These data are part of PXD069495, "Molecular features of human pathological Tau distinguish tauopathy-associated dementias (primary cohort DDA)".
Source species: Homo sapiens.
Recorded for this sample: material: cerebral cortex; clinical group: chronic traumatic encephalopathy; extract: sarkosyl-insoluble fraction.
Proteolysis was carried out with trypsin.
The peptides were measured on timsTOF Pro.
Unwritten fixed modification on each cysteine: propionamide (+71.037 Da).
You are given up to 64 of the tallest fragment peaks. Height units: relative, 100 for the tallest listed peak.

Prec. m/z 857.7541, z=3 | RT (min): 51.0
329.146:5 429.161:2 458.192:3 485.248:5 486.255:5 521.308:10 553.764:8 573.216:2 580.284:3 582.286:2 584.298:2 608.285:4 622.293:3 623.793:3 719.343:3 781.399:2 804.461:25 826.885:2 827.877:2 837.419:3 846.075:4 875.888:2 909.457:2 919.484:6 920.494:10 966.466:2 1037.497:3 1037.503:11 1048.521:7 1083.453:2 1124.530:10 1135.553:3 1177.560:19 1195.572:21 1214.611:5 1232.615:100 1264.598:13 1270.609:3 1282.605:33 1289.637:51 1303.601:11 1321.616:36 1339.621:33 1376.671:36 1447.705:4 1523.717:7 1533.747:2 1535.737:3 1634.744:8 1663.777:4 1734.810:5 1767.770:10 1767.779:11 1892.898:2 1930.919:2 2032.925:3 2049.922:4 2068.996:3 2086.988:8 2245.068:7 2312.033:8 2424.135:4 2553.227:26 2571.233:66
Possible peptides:
1. AGEARPGPTAESASGPSEDPSVNFLK - confident
Modified residues: none
Formula: C109H171N31O41
Precursor mass error: +6.1 ppm
Share of listed intensity explained: 82%
Backbone bonds with an ion: 15 of 25
Protein match: Sequestosome-1 (SQSTM1, Q13501)
Residues: 213-238
Residues the ladder does not order: A1-A4, P6-T9, P20-V22, N23-F24, L25-K26
Labelled peaks:
329.146 5 b4
429.161 2 internal PSED
458.192 3 unknown
485.248 5 b5
486.255 5 unknown
521.308 10 y4
553.764 8 b12-H2O^2
573.216 2 unknown
580.284 3 unknown
582.286 2 unknown
584.298 2 unknown
608.285 4 unknown
622.293 3 b7-NH3
623.793 3 unknown
719.343 3 b8-NH3
781.399 2 unknown
804.461 25 y7
826.885 2 b18^2
827.877 2 unknown
837.419 3 b9
846.075 4 unknown
875.888 2 b19-NH3^2
909.457 2 unknown
919.484 6 y8
920.494 10 unknown
966.466 2 unknown
1037.497 3 unknown
1037.503 11 b11
1048.521 7 y9
1083.453 2 unknown
1124.530 10 b12
1135.553 3 y10
1177.560 19 b13-H2O
1195.572 21 b13
1214.611 5 y11-H2O
1232.615 100 y11
1264.598 13 b14-H2O
1270.609 3 unknown
1282.605 33 b14
1289.637 51 y12
1303.601 11 unknown
1321.616 36 b15-H2O
1339.621 33 b15
1376.671 36 y13
1447.705 4 y14
1523.717 7 b17
1533.747 2 unknown
1535.737 3 unknown
1634.744 8 b18-H2O
1663.777 4 y16
1734.810 5 y17
1767.770 10 unknown
1767.779 11 b19
1892.898 2 unknown
1930.919 2 unknown
2032.925 3 b22-H2O
2049.922 4 unknown
2068.996 3 y21-H2O
2086.988 8 y21
2245.068 7 unknown
2312.033 8 b24
2424.135 4 unknown
2553.227 26 unknown
2571.233 66 p